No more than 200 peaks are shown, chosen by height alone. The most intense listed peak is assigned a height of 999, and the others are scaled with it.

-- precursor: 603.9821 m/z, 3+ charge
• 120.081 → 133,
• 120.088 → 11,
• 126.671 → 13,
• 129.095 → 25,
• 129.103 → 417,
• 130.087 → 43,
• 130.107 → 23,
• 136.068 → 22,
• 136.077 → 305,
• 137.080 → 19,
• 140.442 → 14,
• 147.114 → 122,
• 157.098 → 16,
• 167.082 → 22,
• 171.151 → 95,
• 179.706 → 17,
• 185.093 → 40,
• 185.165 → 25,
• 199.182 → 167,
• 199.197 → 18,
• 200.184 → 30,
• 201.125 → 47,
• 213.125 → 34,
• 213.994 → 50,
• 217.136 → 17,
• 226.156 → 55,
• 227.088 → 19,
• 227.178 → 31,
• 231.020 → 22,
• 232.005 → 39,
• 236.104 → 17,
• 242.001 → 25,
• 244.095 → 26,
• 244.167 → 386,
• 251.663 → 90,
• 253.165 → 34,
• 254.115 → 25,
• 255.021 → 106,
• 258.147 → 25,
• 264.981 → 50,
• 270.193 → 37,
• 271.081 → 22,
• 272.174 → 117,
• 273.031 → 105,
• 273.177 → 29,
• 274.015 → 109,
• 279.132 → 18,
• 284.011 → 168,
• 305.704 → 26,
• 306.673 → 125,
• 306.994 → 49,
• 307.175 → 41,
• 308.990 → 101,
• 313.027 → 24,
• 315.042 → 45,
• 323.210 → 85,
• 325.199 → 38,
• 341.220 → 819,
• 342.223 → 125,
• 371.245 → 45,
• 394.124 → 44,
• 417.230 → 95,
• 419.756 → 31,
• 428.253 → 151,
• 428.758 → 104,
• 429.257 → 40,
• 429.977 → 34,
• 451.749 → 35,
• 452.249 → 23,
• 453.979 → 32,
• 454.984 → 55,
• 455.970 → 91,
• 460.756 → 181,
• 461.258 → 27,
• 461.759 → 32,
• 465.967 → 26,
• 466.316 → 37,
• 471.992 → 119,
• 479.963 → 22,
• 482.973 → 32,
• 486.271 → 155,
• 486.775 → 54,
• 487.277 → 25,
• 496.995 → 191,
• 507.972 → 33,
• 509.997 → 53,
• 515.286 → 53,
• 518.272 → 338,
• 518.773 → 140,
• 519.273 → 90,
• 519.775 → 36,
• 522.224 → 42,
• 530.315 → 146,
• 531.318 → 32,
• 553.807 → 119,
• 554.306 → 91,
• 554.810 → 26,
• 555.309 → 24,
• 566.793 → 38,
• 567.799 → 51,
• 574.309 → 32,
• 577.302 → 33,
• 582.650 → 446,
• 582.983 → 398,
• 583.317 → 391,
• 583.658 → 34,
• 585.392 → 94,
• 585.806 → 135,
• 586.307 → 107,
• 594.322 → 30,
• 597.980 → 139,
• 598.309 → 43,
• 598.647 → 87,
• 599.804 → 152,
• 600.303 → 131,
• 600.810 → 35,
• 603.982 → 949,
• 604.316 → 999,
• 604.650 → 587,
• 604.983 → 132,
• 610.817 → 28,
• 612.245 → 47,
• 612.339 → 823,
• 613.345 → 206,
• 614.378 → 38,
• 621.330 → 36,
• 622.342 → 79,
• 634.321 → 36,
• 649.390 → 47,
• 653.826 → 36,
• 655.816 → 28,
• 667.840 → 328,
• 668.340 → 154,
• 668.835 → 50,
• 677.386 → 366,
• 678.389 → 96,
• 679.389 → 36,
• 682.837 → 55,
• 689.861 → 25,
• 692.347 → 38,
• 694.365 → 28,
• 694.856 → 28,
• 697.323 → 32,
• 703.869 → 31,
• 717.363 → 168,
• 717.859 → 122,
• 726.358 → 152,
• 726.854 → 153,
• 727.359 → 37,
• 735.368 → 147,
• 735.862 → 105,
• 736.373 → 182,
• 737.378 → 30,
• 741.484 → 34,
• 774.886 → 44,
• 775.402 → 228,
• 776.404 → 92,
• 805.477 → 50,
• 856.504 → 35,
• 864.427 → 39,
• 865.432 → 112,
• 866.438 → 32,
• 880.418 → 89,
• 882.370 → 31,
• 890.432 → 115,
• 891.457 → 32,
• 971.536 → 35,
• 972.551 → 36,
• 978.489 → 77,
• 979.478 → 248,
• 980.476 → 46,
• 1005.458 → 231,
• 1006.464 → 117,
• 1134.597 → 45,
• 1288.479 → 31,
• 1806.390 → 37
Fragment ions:
m/z 147.114: y1+ +K
m/z 244.167: y2+ +P
m/z 341.220: y3+ +P
m/z 428.253: y4+ +S
m/z 515.286: y5+ +S
m/z 258.147: y5++
m/z 612.339: y6+ +P
m/z 306.673: y6++
m/z 775.402: y7+ +Y
m/z 890.432: y8+ +D
m/z 1005.458: y9+ +D
m/z 270.193: b2+ +LR
m/z 417.230: b3+ +M[Oxidation]
m/z 530.315: b4+ +L
m/z 677.386: b5+ +F
m/z 805.477: b6+ +K
m/z 460.756: b7++ +D
m/z 518.272: b8++ +D
m/z 599.804: b9++ +Y
m/z 735.368: b12++ +PSS
m/z 129.103: y1-H2O+
m/z 130.087: y1-NH3+
m/z 226.156: y2-H2O+
m/z 323.210: y3-H2O+
m/z 594.322: y6-H2O+
m/z 253.165: b2-NH3+
m/z 466.316: b4-CH4SO+
m/z 741.484: b6-CH4SO+
m/z 856.504: b7-CH4SO+
m/z 451.749: b7-H2O++
m/z 971.536: b8-CH4SO+
m/z 1134.597: b9-CH4SO+
m/z 682.837: b11-H2O++
m/z 726.358: b12-H2O++
m/z 726.854: b12-NH3++
m/z 774.886: b13-H2O++
m/z 649.390: a5+
m/z 582.650: precursor-CH4SO+++
m/z 597.980: precursor-H2O+++
m/z 603.982: precursor+++
m/z 157.098: internal PS-CO
m/z 167.082: internal PS-H2O
m/z 185.093: internal PS
m/z 394.124: internal DDY
m/z 522.224: internal KDDY
m/z 120.081: Imm-F
m/z 136.077: Imm-Y
m/z 130.107: y1-H2O+ isotope
m/z 137.080: Imm-Y isotope
m/z 307.175: y6++ isotope
m/z 342.223: y3+ isotope
m/z 429.257: y4+ isotope
m/z 452.249: b7-H2O++ isotope
m/z 461.258: b7++ isotope
m/z 461.759: b7++ 2nd isotope
m/z 518.773: b8++ isotope
m/z 519.273: b8++ 2nd isotope
m/z 519.775: b8++ 3rd isotope
m/z 531.318: b4+ isotope
m/z 582.983: precursor-CH4SO+++ isotope
m/z 583.317: precursor-CH4SO+++ 2nd isotope
m/z 598.309: precursor-H2O+++ isotope
m/z 598.647: precursor-H2O+++ 2nd isotope
m/z 600.303: b9++ isotope
m/z 600.810: b9++ 2nd isotope
m/z 604.316: precursor+++ isotope
m/z 604.650: precursor+++ 2nd isotope
m/z 604.983: precursor+++ 3rd isotope
m/z 613.345: y6+ isotope
m/z 678.389: b5+ isotope
m/z 679.389: b5+ 2nd isotope
m/z 727.359: b12-NH3++ isotope
m/z 776.404: y7+ isotope
m/z 1006.464: y9+ isotope
Putative peptide: LRM[Oxidation]LFKDDYPSSPPK [secure, 99%]
Modified residues: oxidation on M3
Chemical formula: C82H128N20O24S
Source protein: SUMO-conjugating enzyme UBC9 (UBE2I, P63279)
Residues: 60-74
Order taken from the database: L1-R2

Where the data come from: The origin of the sample is Homo sapiens. For digestion, trypsin was used. The fragments were produced by HCD.